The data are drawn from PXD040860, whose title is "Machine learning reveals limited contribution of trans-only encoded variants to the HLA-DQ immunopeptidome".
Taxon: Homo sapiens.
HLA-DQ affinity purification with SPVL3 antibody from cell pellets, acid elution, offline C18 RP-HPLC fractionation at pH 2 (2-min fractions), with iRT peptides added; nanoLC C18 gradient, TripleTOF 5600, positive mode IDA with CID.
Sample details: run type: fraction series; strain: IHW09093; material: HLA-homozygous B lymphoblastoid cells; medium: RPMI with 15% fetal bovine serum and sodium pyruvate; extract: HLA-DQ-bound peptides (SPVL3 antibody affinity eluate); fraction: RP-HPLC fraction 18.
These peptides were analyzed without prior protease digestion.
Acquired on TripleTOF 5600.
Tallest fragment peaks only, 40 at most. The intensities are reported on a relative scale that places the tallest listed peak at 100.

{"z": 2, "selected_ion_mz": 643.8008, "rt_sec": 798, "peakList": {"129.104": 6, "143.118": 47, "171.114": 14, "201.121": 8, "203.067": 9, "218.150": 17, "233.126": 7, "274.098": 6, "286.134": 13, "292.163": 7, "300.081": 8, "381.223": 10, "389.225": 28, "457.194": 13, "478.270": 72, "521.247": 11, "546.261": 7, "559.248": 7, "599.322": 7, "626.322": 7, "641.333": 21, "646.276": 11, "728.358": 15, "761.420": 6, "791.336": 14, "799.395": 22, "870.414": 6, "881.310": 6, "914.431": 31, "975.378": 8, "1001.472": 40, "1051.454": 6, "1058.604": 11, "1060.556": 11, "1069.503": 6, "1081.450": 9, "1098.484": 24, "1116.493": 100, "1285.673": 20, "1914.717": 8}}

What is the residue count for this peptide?
12 residues.

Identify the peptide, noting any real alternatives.
#1 GIDSDASYPYKA [99%]

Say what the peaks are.
218.150 y_2; 381.223 y_3; 478.270 y_4; 641.333 y_5; 728.358 y_6; 799.395 y_7; 914.431 y_8; 1001.472 y_9; 1116.493 y_10; 171.114 b_2; 286.134 b_3; 559.248 b_6; 646.276 b_7; 201.121 y_2-NH3; 1098.484 y_10-H2O; 791.336 b_8-H2O; 1051.454 b_10-H2O; 143.118 a_2; 203.067 internal DS; 292.163 internal YK; 389.225 internal PYK

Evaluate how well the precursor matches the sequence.
Calc. m/z 643.7986, error +3.4 ppm.

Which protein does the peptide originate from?
Cathepsin S (CTSS, P25774), residues 197 to 208.